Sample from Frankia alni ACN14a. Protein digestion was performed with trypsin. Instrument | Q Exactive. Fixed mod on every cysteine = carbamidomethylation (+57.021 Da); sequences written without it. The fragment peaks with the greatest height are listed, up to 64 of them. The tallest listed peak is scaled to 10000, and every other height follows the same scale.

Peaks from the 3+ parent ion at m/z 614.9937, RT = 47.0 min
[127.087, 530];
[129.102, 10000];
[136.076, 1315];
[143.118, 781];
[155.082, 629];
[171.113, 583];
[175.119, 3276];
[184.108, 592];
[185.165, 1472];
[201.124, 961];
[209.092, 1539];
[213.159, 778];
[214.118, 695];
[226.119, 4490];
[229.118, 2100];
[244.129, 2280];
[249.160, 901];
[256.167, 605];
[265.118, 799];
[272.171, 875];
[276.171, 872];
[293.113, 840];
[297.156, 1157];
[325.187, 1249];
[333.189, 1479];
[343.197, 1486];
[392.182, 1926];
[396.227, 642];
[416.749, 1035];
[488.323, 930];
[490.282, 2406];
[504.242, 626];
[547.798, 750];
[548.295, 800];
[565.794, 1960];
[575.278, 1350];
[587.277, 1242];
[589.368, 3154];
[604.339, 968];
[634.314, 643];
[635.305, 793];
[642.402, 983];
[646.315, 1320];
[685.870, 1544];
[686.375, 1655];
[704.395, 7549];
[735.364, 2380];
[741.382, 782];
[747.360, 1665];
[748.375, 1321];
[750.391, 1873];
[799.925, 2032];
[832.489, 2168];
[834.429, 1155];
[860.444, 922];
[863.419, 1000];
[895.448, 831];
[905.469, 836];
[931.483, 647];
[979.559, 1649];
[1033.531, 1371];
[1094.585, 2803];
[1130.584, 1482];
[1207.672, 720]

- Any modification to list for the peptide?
  No modification to report.

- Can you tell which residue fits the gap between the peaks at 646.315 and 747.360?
  Subtraction gives 101.045, which matches the residue mass of threonine (T) (101.048).

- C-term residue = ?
  Arginine, written R.

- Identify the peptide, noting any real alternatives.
  LVTEAAGAQAALTAAAEER
Confidence: 90%
Other contenders: nothing close

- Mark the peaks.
  y1 at 175.119, a2 at 185.165, b2 at 213.159, y4 at 504.242, y11++ at 565.794, y5 at 575.278, y6 at 646.315, y7 at 747.360, y8 at 860.444, b10-NH3 at 895.448, y9 at 931.483, y11 at 1130.584
Likely also present: DKVEYIDFKDTSLLR, 3+, precursor 614.66. Ions: b2 at 244.129, b3 at 343.197, y5 at 589.368, b5 at 635.305, y6 at 704.395, y7 at 832.489, b7 at 863.419, y8 at 979.559, y9 at 1094.585, y10 at 1207.672